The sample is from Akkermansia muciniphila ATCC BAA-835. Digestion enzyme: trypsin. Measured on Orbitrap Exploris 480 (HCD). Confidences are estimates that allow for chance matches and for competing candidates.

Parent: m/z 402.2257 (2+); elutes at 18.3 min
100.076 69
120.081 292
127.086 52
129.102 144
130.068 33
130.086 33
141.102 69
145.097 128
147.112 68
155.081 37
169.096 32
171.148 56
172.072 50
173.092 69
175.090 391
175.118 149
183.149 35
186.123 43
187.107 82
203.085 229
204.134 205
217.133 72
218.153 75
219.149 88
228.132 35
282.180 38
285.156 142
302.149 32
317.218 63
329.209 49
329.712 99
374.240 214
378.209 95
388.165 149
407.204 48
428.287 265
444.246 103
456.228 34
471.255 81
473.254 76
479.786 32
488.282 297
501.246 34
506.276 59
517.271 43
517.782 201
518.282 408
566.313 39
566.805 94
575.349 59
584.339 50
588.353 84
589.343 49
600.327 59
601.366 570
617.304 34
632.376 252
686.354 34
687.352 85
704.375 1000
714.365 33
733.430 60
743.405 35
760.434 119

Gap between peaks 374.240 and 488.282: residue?
Spacing 114.042 -> asparagine (N), residue mass 114.043.

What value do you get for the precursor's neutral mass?
802.437 Da, which is the difference m/z − 1.00728 multiplied by 2.

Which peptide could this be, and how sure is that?
VCLNGLGK (high)

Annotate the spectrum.
ion	m/z
y1 +K	147.112
y2 +G	204.134
y3 +L	317.218
y4 +G	374.240
y5 +N	488.282
y6 +L	601.366
y7 +C	704.375
b2 +VC	203.085
y1-H2O	129.102
y1-NH3	130.086
y2-H2O	186.123
y2-NH3	187.107
y5-NH3	471.255
y6-NH3	584.339
y7-NH3	687.352
a2	175.090
int. NG	172.072
int. LN	228.132
int. LNG	285.156
int. CLNG	388.165

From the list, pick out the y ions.
y1, y2, y3, y4, y5, y6 and y7.

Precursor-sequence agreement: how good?
From the calculated m/z, 402.2258, an error of -0.3 ppm follows.

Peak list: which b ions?
b2.